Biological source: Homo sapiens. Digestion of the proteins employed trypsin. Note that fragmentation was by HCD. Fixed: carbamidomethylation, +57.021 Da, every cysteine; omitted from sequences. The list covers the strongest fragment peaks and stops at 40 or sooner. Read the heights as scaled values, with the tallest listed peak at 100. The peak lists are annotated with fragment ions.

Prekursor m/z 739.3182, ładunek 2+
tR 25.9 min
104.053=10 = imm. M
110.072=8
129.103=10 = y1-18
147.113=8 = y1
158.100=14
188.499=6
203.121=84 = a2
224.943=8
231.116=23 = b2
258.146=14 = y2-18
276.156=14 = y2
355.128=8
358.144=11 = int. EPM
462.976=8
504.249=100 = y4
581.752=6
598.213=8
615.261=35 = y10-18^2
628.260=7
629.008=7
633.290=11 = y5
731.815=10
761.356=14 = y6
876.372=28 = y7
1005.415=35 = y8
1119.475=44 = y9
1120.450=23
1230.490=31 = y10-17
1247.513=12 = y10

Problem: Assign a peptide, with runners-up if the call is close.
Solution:
- MVQNEDQEPMEK (99%)